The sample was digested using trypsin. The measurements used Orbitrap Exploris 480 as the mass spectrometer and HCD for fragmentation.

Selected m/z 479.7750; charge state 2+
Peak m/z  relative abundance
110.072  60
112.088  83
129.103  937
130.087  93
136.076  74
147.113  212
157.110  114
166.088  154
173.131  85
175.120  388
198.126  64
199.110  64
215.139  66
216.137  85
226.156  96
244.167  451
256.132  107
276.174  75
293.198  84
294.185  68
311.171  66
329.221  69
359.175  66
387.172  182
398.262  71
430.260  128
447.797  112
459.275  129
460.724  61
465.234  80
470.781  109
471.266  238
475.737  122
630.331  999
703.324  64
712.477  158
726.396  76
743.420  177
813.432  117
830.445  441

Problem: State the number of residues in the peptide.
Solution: Number of residues: 9.

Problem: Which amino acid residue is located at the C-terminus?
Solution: That is lysine (K).

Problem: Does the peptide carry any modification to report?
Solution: No, there is none to report.

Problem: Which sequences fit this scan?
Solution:
* KSIPTGMPK (almost certain, 99%)

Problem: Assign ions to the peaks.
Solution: 147.113 -> y1, 244.167 -> y2, 630.331 -> y6, 743.420 -> y7, 830.445 -> y8, 216.137 -> b2, 329.221 -> b3, 129.103 -> y1-H2O, 130.087 -> y1-NH3, 226.156 -> y2-H2O, 726.396 -> y7-NH3, 813.432 -> y8-NH3, 198.126 -> b2-H2O, 199.110 -> b2-NH3, 471.266 -> precursor-NH3(2+), 256.132 -> internal PTG, 387.172 -> internal PTGM

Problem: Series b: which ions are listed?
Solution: b2 and b3.

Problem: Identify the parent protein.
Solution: CobQ/CobB/MinD/ParA nucleotide binding domain protein (DEACI_0223, A0A8S0X144), residues 69 to 77.

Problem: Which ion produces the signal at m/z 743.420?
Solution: What appears at m/z 743.420 is y7, namely the last 7 residues (IPTGMPK), charge 1+.

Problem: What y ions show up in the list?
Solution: y1, y2, y6, y7 and y8.